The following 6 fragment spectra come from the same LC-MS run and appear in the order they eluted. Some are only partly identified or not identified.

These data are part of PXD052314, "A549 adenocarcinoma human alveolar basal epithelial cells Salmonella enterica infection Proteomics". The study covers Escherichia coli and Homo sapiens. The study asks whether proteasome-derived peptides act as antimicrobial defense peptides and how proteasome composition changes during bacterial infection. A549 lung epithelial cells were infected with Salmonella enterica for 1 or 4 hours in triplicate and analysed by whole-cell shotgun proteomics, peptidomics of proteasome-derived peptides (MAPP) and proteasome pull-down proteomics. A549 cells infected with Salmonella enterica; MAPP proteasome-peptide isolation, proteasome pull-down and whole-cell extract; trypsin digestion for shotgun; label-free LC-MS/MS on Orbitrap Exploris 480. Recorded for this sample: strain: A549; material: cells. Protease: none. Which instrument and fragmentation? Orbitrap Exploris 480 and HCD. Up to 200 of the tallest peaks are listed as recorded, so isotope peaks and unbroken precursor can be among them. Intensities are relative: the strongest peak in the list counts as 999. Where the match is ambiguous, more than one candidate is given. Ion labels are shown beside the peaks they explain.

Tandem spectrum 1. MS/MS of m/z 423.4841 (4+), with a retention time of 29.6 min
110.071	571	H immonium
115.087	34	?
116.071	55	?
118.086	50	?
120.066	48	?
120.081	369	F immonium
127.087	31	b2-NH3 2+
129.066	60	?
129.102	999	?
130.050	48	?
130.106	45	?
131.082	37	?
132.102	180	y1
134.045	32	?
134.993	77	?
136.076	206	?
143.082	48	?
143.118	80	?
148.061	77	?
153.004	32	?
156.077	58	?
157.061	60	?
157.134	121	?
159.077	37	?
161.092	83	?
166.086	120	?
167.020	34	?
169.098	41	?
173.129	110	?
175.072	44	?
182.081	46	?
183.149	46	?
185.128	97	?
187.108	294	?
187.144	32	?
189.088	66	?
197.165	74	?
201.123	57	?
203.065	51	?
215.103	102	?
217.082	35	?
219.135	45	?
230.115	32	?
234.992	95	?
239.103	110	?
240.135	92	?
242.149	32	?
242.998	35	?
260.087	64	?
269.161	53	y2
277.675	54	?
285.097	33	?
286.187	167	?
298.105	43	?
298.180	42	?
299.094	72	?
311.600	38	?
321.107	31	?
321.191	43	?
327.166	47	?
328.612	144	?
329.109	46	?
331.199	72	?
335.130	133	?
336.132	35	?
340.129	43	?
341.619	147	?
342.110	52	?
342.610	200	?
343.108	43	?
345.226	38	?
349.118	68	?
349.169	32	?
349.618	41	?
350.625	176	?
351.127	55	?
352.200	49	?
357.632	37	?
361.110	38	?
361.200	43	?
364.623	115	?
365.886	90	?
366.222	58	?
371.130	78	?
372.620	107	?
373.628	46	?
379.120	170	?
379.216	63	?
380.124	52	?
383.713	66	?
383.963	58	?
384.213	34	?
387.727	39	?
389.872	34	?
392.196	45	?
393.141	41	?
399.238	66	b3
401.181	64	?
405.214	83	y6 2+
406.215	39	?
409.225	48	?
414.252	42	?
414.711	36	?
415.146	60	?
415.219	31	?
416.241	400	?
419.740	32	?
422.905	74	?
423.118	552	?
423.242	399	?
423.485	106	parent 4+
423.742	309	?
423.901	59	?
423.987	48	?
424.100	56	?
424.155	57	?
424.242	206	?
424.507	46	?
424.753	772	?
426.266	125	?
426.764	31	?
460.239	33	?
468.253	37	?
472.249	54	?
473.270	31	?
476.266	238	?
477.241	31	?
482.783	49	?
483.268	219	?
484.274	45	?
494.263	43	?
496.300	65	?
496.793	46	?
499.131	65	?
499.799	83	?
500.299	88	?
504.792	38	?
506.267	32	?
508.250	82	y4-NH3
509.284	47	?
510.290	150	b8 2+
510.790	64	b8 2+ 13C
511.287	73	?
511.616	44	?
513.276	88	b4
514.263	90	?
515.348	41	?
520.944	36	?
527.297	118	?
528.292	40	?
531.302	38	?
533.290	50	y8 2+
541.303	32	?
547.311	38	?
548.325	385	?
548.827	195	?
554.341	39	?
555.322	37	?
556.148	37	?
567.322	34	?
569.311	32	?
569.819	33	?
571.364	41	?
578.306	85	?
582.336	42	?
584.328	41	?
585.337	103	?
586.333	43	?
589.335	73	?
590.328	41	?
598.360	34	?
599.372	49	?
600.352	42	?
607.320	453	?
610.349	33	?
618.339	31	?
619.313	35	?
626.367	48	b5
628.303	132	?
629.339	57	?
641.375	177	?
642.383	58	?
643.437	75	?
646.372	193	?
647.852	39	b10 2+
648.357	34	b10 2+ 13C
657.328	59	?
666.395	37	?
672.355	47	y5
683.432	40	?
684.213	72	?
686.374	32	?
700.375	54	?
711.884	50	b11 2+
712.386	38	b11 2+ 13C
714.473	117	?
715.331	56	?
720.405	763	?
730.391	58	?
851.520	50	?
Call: LRENLKQHFQQHL, probability 90%
Modified residues: none; Chemical formula: C75H119N25O20; Precursor error: +0.6 ppm

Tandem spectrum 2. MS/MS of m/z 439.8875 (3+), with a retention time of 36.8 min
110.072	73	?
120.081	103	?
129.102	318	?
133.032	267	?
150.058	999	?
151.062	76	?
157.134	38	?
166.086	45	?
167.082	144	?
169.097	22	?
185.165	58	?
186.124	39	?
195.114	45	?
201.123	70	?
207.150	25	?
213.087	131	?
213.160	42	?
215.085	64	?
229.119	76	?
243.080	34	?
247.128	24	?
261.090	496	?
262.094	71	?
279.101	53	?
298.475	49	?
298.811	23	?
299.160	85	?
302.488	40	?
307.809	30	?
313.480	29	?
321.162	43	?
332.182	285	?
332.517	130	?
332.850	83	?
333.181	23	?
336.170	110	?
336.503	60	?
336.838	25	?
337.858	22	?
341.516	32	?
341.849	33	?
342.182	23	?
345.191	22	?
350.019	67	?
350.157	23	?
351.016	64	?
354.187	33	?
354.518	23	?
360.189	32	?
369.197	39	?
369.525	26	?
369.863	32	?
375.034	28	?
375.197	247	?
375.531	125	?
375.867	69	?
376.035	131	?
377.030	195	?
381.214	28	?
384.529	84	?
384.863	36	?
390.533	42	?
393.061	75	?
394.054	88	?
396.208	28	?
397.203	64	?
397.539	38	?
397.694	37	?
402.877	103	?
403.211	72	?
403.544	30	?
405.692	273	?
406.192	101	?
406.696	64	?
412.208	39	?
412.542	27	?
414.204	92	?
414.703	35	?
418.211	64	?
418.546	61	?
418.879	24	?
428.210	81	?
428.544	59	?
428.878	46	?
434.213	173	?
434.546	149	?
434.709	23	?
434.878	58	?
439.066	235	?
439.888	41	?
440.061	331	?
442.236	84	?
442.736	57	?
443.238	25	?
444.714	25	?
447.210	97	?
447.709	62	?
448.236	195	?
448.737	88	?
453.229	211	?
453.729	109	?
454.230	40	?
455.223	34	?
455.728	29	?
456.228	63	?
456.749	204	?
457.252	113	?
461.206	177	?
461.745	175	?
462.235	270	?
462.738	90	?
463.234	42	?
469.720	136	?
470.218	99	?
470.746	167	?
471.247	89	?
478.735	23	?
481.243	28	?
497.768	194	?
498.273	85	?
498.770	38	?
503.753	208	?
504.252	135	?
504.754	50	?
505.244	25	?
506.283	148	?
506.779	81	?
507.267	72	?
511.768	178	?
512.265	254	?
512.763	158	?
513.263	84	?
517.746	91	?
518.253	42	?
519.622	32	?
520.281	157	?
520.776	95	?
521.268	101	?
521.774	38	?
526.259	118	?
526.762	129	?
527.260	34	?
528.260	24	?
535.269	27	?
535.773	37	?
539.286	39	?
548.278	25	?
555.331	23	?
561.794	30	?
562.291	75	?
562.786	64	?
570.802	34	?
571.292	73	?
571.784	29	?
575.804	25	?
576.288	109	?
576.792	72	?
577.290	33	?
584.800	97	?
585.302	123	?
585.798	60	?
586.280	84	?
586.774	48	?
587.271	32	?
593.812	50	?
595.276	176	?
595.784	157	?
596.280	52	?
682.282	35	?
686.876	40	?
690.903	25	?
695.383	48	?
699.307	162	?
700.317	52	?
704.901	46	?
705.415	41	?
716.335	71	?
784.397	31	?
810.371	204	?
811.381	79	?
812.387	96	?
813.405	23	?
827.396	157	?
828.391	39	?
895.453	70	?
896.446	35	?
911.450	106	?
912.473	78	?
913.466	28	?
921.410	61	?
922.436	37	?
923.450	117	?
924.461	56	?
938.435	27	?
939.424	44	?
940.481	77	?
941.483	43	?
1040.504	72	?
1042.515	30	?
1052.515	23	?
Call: unknown

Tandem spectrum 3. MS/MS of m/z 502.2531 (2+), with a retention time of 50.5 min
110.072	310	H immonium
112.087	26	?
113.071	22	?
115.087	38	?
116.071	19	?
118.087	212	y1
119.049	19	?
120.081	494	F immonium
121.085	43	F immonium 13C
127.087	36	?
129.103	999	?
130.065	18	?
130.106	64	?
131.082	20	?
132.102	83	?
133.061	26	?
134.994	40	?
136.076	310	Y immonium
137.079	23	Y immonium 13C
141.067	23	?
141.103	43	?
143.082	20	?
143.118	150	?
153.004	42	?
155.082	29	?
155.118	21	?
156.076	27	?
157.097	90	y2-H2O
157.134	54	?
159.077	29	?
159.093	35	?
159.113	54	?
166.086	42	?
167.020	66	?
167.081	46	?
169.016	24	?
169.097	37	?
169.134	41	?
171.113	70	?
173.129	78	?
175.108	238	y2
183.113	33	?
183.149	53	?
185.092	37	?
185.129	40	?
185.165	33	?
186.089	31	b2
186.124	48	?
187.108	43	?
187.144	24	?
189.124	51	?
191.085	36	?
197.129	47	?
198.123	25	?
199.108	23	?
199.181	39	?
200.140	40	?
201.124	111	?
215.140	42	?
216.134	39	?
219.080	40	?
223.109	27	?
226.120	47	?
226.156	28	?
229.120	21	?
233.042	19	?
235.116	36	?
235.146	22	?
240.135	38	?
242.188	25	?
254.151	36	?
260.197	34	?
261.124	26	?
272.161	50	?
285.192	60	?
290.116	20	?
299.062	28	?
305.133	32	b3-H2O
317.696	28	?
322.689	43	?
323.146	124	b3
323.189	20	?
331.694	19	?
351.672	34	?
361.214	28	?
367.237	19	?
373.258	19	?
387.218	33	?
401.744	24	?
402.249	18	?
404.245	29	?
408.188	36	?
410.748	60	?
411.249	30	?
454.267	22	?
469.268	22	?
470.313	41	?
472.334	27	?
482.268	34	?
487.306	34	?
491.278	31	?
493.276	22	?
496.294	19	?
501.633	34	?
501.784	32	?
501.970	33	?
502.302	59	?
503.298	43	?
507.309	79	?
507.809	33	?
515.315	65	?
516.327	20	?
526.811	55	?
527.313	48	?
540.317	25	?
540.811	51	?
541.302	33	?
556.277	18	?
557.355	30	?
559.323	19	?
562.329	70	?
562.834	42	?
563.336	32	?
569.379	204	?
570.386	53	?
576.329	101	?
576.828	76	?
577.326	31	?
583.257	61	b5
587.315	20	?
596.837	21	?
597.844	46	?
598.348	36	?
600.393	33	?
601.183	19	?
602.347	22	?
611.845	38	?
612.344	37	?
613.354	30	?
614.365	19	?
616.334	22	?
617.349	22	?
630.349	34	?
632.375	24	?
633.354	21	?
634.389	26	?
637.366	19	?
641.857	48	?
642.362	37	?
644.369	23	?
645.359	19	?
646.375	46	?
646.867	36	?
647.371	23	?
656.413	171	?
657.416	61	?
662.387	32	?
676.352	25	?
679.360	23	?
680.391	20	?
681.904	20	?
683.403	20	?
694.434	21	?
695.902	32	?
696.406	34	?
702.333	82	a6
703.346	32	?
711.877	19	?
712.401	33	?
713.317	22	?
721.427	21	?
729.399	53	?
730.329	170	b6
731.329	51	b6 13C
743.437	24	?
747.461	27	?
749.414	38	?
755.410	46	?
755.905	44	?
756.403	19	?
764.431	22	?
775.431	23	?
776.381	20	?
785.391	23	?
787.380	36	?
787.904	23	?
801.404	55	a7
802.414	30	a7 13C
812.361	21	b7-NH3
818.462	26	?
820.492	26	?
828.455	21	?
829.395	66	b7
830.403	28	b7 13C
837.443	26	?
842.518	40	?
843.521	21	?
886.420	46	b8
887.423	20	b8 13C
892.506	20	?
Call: ANHPYFVGV, probability 90%
Modified residues: none; Chemical formula: C48H66N12O12; Precursor error: -0.7 ppm

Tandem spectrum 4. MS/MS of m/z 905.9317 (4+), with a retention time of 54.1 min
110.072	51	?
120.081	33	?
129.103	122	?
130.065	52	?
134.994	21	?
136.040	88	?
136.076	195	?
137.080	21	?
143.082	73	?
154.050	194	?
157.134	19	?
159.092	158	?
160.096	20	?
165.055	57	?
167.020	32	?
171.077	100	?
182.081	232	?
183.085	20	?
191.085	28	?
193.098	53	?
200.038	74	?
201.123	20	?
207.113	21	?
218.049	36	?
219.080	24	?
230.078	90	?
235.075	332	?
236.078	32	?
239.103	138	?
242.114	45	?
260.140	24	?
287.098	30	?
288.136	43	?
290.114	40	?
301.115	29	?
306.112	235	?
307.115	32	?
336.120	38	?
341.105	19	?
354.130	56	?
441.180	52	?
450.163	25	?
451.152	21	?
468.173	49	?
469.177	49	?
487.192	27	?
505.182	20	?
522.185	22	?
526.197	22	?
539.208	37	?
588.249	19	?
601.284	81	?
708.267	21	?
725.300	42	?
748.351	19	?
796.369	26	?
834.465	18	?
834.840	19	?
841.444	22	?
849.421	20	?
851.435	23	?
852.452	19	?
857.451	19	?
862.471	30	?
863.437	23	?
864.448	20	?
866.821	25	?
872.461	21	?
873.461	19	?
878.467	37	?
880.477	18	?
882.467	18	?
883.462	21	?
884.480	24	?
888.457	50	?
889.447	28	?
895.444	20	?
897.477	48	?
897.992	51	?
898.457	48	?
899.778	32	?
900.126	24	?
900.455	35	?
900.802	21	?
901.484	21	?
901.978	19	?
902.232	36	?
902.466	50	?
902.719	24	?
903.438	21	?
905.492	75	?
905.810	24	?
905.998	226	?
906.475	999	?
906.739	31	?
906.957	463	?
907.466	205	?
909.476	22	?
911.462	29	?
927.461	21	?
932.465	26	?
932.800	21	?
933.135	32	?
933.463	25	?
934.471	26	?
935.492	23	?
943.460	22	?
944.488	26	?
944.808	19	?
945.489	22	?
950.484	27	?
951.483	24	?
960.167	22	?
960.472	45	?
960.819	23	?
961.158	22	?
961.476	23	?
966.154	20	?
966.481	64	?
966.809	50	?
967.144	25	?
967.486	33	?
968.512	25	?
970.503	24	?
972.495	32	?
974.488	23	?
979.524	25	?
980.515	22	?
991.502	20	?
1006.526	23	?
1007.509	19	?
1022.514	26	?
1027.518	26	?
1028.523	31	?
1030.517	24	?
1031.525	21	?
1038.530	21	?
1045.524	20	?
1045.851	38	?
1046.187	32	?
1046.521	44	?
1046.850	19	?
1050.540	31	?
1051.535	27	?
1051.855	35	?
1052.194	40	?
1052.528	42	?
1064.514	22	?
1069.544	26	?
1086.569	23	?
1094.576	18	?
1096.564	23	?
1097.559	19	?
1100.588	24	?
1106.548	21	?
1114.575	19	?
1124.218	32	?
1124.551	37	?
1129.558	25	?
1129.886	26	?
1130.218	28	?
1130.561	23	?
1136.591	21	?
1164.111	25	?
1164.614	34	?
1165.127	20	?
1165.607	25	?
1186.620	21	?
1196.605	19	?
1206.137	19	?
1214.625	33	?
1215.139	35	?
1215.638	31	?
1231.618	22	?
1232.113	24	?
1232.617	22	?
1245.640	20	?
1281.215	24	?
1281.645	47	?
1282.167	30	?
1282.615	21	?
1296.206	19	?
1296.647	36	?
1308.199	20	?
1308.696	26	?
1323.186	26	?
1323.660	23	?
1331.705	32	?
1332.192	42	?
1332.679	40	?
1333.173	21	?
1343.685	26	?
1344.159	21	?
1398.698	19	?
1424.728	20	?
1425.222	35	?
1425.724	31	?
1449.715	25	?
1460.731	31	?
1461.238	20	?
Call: no reliable match

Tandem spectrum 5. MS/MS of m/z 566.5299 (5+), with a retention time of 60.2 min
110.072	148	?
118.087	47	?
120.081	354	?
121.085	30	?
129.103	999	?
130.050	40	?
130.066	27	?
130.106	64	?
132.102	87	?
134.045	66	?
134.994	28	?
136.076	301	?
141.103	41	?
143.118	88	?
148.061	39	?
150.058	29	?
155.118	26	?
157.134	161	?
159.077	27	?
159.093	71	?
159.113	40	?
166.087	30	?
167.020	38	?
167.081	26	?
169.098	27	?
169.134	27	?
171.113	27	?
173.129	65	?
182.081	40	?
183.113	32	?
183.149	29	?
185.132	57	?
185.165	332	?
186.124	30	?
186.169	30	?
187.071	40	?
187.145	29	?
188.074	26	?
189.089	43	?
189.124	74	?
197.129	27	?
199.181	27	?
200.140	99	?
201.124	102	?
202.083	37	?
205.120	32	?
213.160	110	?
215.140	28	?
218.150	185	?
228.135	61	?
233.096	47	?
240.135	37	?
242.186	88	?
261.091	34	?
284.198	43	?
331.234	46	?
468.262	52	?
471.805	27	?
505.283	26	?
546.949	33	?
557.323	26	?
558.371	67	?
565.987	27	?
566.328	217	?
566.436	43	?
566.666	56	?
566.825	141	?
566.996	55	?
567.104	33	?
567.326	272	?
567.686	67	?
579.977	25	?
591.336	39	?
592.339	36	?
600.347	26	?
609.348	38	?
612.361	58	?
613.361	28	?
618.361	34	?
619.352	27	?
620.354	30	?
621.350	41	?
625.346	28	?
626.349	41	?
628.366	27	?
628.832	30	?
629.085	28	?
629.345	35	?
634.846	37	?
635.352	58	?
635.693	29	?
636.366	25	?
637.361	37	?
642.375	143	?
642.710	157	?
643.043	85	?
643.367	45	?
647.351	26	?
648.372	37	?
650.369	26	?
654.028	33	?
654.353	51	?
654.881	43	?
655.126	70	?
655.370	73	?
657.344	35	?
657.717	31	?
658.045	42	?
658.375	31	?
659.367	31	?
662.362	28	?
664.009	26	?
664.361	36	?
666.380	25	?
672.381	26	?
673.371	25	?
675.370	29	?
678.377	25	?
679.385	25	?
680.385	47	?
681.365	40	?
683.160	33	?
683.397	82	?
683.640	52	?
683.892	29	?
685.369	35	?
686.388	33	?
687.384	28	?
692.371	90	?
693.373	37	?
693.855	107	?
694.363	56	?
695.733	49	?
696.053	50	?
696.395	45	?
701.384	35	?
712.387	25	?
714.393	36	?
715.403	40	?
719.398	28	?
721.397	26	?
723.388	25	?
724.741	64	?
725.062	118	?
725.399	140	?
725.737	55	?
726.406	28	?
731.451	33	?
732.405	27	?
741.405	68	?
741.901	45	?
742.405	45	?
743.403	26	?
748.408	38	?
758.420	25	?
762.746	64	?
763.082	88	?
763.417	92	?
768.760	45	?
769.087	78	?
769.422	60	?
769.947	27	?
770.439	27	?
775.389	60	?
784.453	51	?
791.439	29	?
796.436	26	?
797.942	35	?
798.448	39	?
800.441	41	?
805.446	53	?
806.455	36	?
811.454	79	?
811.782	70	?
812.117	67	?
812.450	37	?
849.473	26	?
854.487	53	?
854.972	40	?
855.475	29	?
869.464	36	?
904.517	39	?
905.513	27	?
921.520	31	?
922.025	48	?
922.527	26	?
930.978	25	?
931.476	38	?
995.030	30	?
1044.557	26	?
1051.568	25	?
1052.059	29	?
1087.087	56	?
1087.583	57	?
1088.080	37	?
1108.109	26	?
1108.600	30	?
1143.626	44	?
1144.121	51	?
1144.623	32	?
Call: unknown

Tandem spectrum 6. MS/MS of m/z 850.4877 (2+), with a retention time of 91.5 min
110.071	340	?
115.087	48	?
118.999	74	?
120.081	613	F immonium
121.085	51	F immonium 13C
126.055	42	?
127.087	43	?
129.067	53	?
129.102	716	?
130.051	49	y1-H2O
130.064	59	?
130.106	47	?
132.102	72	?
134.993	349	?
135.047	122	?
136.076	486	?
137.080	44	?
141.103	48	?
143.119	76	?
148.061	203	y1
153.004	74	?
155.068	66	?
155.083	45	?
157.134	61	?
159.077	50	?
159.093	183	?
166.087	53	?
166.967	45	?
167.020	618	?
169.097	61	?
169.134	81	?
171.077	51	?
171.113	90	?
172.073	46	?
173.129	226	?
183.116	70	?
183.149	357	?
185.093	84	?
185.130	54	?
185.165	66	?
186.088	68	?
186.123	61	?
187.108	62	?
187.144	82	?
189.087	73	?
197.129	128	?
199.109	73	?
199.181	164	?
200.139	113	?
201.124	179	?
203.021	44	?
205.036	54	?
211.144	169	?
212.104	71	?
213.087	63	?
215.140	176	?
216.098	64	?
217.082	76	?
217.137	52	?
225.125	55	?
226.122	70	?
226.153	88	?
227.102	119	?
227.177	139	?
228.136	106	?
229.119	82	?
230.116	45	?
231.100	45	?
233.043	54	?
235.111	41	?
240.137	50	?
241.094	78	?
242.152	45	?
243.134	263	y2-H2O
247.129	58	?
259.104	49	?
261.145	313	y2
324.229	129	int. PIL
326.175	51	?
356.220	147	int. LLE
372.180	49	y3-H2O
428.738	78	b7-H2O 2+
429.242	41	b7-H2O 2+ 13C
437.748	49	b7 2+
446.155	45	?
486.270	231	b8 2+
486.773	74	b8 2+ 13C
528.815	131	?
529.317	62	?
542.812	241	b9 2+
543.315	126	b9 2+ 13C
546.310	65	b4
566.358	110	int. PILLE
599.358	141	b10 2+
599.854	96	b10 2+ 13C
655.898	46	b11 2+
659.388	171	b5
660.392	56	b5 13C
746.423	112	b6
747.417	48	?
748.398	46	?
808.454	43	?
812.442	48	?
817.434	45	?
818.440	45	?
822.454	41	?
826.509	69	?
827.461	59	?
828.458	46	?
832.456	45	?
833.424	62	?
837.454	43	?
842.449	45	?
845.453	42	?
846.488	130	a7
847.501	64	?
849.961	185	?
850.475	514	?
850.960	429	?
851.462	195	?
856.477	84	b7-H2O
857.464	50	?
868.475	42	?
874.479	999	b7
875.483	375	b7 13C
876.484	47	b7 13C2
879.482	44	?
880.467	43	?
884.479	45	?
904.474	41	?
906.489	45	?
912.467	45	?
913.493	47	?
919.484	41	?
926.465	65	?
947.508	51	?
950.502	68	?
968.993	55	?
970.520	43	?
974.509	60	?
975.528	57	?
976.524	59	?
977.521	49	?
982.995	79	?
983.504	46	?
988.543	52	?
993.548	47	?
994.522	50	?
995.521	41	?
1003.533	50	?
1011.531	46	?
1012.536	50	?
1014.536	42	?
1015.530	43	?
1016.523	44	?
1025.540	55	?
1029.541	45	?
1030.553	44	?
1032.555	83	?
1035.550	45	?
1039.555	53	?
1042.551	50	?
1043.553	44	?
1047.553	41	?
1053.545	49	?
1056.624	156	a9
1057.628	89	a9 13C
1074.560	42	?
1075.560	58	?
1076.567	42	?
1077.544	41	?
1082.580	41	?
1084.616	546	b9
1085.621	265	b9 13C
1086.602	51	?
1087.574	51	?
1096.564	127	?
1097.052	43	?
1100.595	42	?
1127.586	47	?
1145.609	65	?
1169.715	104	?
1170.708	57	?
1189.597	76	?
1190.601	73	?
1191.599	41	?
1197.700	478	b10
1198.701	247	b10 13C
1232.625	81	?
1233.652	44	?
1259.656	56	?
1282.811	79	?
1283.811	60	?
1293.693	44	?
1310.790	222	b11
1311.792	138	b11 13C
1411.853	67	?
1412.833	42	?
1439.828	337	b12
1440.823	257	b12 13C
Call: REIFLSQPILLELE, probability 99%
Modified residues: none; Chemical formula: C79H130N18O23; Precursor error: +3.1 ppm